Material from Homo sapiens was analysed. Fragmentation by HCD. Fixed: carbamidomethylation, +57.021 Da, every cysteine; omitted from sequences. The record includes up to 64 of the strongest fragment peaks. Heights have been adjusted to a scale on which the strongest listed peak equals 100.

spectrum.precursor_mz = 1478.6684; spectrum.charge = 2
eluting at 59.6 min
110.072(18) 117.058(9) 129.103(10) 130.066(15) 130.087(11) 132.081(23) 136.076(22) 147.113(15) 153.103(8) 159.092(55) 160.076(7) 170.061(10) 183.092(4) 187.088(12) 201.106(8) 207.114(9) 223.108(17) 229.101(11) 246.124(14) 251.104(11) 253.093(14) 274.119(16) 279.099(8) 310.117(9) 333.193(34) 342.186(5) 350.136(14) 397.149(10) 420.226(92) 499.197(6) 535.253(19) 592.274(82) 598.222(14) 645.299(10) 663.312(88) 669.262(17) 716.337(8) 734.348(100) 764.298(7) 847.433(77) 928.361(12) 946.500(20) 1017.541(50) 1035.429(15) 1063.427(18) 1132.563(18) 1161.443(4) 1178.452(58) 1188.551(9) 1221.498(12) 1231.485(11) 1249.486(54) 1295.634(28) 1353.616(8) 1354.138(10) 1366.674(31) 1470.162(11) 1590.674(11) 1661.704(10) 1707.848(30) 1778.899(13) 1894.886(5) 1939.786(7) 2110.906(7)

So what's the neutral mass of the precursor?
The m/z less the proton mass (1.00728), all multiplied by 2, is 2955.322 Da.

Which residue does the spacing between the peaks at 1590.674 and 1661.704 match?
Between the peaks lies a gap of 71.030, matching alanine (A), for which the residue mass is 71.037.

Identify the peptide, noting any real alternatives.
SYSGWGGSSGHDAPMIAYDAVLAAGDSWK (99%)

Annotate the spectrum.
H immonium (110.07) | y1-H2O (129.10) | y1-NH3 (130.09) | Y immonium (136.08) | y1 (147.11) | W immonium (159.09) | int PM-CO (201.11) | a2 (223.11) | int PM (229.10) | int SW-CO (246.12) | b2 (251.10) | int HD (253.09) | int SW (274.12) | int YD (279.10) | int GHD (310.12) | y2 (333.19) | int PMI (342.19) | int AYD (350.14) | int SGHD (397.15) | y3 (420.23) | y4 (535.25) | y5 (592.27) | y6-H2O (645.30) | y6 (663.31) | y7-H2O (716.34) | y7 (734.35) | b8-H2O (764.30) | y8 (847.43) | y9 (946.50) | y10 (1017.54) | a11 (1035.43) | b11 (1063.43) | y11 (1132.56) | b12 (1178.45) | y24(2+) (1188.55) | a13 (1221.50) | b13-H2O (1231.49) | b13 (1249.49) | y12 (1295.63) | y27(2+) (1353.62) | y13 (1366.67) | prec-NH3(2+) (1470.16) | b16 (1590.67) | b17 (1661.70) | y16 (1707.85) | y17 (1778.90) | b19 (1939.79)